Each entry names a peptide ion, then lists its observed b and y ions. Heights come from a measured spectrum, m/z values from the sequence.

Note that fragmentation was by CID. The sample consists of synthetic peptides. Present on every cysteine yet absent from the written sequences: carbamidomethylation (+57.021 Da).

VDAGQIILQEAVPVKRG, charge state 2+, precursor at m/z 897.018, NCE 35
[343.161:20] [b4]
[360.235:30] [y3]
[471.220:20] [b5]
[548.827:20] [y10^2]
[556.357:849] [y5]
[584.304:50] [b6]
[605.369:10] [y11^2]
[655.425:150] [y6]
[661.911:50] [y12^2]
[697.388:70] [b7]
[725.941:50] [y13^2]
[726.462:180] [y7]
[754.451:50] [y14^2]
[781.451:30] [b15^2]
[789.970:999] [y15^2]
[810.472:60] [b8]
[847.483:50] [y16^2]
[855.505:180] [y8]
[859.502:80] [b16^2]
[938.531:40] [b9]
[983.563:260] [y9]
[1067.573:50] [b10]
[1096.647:390] [y10]
[1138.610:110] [b11]
[1209.731:340] [y11]
[1237.679:140] [b12]
[1322.815:90] [y12]
[1433.800:10] [b14]

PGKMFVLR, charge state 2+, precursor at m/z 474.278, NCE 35
[155.081:30] [b2]
[175.119:270] [y1]
[283.176:220] [b3]
[288.203:90] [y2]
[333.194:20] [y5^2]
[387.271:190] [y3]
[397.241:440] [y6^2]
[414.217:310] [b4]
[425.752:350] [y7^2]
[534.340:709] [y4]
[561.285:80] [b5]
[660.354:70] [b6]
[665.380:999] [y5]
[773.438:170] [b7]
[793.475:130] [y6]
[850.497:230] [y7]

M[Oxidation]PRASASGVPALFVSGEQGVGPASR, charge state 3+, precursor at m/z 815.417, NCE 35
[244.135:20] [y5^2]
[262.151:70] [y2]
[430.241:170] [y4]
[437.216:10] [b9^2]
[487.262:460] [y5]
[572.291:10] [y12^2]
[577.803:50] [b12^2]
[586.331:60] [y6]
[643.352:190] [y7]
[651.337:130] [b13^2]
[700.871:160] [b14^2]
[702.367:50] [y14^2]
[717.335:10] [b7]
[737.886:10] [y15^2]
[744.387:160] [b15^2]
[771.411:70] [y8]
[772.898:40] [b16^2]
[774.356:20] [b8]
[786.412:60] [y16^2]
[837.419:60] [b17^2]
[873.425:90] [b9]
[900.453:40] [y9]
[901.449:260] [b18^2]
[929.959:60] [b19^2]
[957.475:110] [y10]
[970.477:100] [b10]
[979.494:999] [b20^2]
[987.008:20] [y21^2]
[1008.004:490] [b21^2]
[1041.515:10] [b11]
[1044.507:100] [y11]
[1092.049:130] [b23^2]
[1135.565:40] [b24^2]
[1143.575:20] [y12]
[1154.599:20] [b12]
[1290.644:10] [y13]
[1400.735:10] [b14]

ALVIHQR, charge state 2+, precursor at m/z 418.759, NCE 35
[175.119:140] [y1]
[185.128:360] [b2]
[277.164:130] [y4^2]
[284.197:340] [b3]
[303.178:260] [y2]
[326.698:999] [y5^2]
[331.703:20] [b6^2]
[383.240:180] [y6^2]
[397.281:360] [b4]
[440.236:579] [y3]
[534.340:160] [b5]
[553.320:699] [y4]
[652.389:460] [y5]
[662.398:50] [b6]

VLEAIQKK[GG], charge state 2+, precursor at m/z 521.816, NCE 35
[213.160:440] [b2]
[261.156:330] [y1]
[315.700:30] [y4^2]
[342.202:280] [b3]
[351.219:30] [y5^2]
[389.251:410] [y2]
[391.742:70] [b7^2]
[413.239:569] [b4]
[415.740:999] [y6^2]
[472.282:470] [y7^2]
[526.324:70] [b5]
[630.393:619] [y4]
[654.382:260] [b6]
[701.430:729] [y5]
[782.477:410] [b7]
[830.473:919] [y6]
[943.557:50] [y7]

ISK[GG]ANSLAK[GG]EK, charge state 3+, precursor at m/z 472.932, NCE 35
[201.123:60] [b2]
[276.155:60] [y2]
[295.169:90] [y4^2]
[314.674:30] [b5^2]
[351.711:80] [y5^2]
[358.190:40] [b6^2]
[395.227:40] [y6^2]
[414.732:180] [b7^2]
[443.261:40] [b3]
[450.251:40] [b8^2]
[452.248:30] [y7^2]
[487.767:20] [y8^2]
[514.298:30] [b4]
[518.293:320] [y3]
[571.320:160] [b9^2]
[589.330:999] [y4]
[608.836:250] [y9^2]
[628.341:60] [b5]
[635.841:90] [b10^2]
[652.352:490] [y10^2]
[702.414:70] [y5]
[715.373:110] [b6]
[789.446:20] [y6]
[828.457:30] [b7]

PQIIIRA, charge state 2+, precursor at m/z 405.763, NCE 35
[226.119:558] [b2]
[246.156:58] [y2]
[339.203:221] [b3]
[357.237:23] [y6^2]
[359.240:105] [y3]
[361.240:186] [b6^2]
[452.287:58] [b4]
[472.324:372] [y4]
[565.371:23] [b5]
[585.408:999] [y5]
[713.467:128] [y6]

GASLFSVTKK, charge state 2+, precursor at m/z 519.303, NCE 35
[216.098:100] [b3]
[275.208:30] [y2]
[329.182:50] [b4]
[355.216:70] [y6^2]
[376.255:100] [y3]
[411.758:130] [y7^2]
[446.250:210] [b9^2]
[455.274:739] [y8^2]
[475.324:110] [y4]
[476.250:100] [b5]
[490.792:90] [y9^2]
[562.356:549] [y5]
[563.282:180] [b6]
[662.351:50] [b7]
[709.424:999] [y6]
[763.398:30] [b8]
[822.508:180] [y7]
[891.493:50] [b9]
[909.540:230] [y8]

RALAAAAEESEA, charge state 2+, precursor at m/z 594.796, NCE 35
[219.098:10] [y2]
[306.130:30] [y3]
[313.193:10] [b7^2]
[341.230:30] [b3]
[377.714:30] [b8^2]
[412.267:70] [b4]
[435.172:30] [y4]
[442.235:90] [b9^2]
[483.304:200] [b5]
[485.751:80] [b10^2]
[550.273:999] [b11^2]
[554.341:150] [b6]
[564.215:70] [y5]
[625.378:90] [b7]
[635.252:60] [y6]
[706.289:60] [y7]
[754.421:80] [b8]
[777.326:40] [y8]
[848.363:40] [y9]
[883.463:140] [b9]
[970.495:60] [b10]

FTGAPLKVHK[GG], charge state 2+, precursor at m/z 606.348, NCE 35
[249.123:40] [b2]
[261.156:170] [y1]
[306.145:90] [b3]
[358.211:10] [b7^2]
[377.182:150] [b4]
[398.215:130] [y2]
[418.261:160] [y6^2]
[453.780:90] [y7^2]
[474.235:10] [b5]
[476.274:50] [b9^2]
[482.290:400] [y8^2]
[497.283:80] [y3]
[532.814:120] [y9^2]
[587.319:80] [b6]
[625.378:80] [y4]
[715.414:40] [b7]
[738.462:40] [y5]
[814.482:100] [b8]
[835.515:999] [y6]
[906.552:30] [y7]
[951.541:220] [b9]
[963.573:130] [y8]

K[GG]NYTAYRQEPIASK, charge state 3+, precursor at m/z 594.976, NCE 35
[234.145:50] [y2]
[305.182:70] [y3]
[322.684:20] [y6^2]
[357.188:50] [b2]
[386.714:10] [y7^2]
[464.764:80] [y8^2]
[506.254:30] [b7^2]
[515.319:210] [y5]
[520.251:50] [b3]
[546.296:130] [y9^2]
[570.283:370] [b8^2]
[581.814:180] [y10^2]
[621.299:30] [b4]
[632.338:350] [y11^2]
[634.805:100] [b9^2]
[644.361:10] [y6]
[683.331:40] [b10^2]
[692.336:40] [b5]
[713.870:999] [y12^2]
[739.873:100] [b11^2]
[770.891:440] [y13^2]
[772.420:20] [y7]
[775.392:100] [b12^2]
[818.908:170] [b13^2]
[855.400:20] [b6]
[1268.602:10] [b9]